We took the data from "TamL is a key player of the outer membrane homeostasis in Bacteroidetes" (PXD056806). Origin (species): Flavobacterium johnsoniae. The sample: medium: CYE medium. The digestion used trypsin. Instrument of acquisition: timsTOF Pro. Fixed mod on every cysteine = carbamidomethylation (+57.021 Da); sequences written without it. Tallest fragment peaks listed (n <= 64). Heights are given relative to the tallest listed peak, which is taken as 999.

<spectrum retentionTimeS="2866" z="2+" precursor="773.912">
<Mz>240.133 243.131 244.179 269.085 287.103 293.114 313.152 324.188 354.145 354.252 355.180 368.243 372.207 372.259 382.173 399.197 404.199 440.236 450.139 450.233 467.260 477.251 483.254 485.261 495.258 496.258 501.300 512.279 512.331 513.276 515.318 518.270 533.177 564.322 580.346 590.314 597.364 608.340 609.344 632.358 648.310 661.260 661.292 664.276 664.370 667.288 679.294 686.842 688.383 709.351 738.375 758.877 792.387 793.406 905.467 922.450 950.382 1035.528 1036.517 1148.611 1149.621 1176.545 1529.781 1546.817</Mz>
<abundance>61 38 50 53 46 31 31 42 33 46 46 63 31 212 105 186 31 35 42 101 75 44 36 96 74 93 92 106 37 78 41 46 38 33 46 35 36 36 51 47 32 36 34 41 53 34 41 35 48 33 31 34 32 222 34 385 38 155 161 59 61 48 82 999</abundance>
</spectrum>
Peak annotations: {"372.259": "y3 +KPK", "501.300": "y4 +E", "664.370": "y5 +Y", "793.406": "y6 +E", "922.450": "y7 +E", "1035.528": "y8 +L", "518.270": "y8^2", "1148.611": "y9 +L", "688.383": "y11^2 +NL", "399.197": "b4", "512.279": "b5 +L", "269.085": "b3-17", "382.173": "b4-17", "495.258": "b5-17", "608.340": "b6-17", "485.261": "internal LLEE", "1149.621": "y9 isotope"}
Ranking:
- GNNLLLEEYEKPK: 0.99
Modifications: none
Elemental formula: C69H111N17O23
Calculated monoisotopic mass: 1545.8039 Da
Intensity explained: 39%
Stretches of unproven order: G1-N2, N3-L4, K11-K13